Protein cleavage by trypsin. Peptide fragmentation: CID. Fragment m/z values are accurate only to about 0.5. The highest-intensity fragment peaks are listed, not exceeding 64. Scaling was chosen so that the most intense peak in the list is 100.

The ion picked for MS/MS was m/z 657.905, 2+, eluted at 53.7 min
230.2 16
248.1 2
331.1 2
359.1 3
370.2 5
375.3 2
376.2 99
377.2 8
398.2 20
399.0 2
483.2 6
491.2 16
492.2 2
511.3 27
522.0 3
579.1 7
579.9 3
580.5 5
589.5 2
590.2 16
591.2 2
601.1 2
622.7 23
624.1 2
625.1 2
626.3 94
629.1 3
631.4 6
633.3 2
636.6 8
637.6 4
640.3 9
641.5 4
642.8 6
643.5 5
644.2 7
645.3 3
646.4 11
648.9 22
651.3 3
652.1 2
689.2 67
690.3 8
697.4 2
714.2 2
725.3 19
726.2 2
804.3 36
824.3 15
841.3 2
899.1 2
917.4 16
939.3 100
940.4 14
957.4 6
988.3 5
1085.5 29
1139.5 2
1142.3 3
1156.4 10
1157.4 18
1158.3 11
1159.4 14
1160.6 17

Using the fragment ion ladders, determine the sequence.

The precursor m/z of 657.905 at charge 2+ translates to a neutral mass of 1313.795 Da.

y series, C-terminal residue first, counted from water plus a proton (19.018):
y1 376.2: +357.2 = K(+229.16)
y2 491.2: +115.0 = D
y3 590.2: +99.0 = V
y4 689.2: +99.0 = V
y5 804.3: +115.1 = D
y6 917.4: +113.1 = L/I
y7 988.3: +70.9 = A
Interval from the last y ion to the full peptide (MH+): 326.5 = P with the terminal +229.16

b series | from N-terminus | start H+ (1.007):
b2 398.2: +397.2 = possibly A + P, after taking off the terminal +229.16
b3 511.3: +113.1 = L/I
b4 626.3: +115.0 = D
b5 725.3: +99.0 = V
b6 824.3: +99.0 = V
b7 939.3: +115.0 = D
From the last b ion to the whole peptide (MH+ - H2O): 357.5 = K(+229.16)

The peptide in the match is (+229.16)-PAIDVVDK(+229.16), at 1313.796 Da by calculation. Telling L from I takes more than these masses.

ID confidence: confident, 99%
Assigned peaks: 939.3 [b7] | 376.2 [y1] | 626.3 [b4] | 689.2 [y4] | 804.3 [y5] | 511.3 [b3] | 648.9 [precursor-H2O++] | 398.2 [b2] | 725.3 [b5] | 491.2 [y2] | 917.4 [y6] | 590.2 [y3] | 824.3 [b6] | 940.4 [b7 isotope] | 690.3 [y4 isotope] | 377.2 [y1 isotope] | 483.2 [a3] | 988.3 [y7] | 370.2 [a2] | 359.1 [y1-NH3] | 697.4 [a5] | 591.2 [y3 isotope] | 492.2 [y2 isotope] | 726.2 [b5 isotope]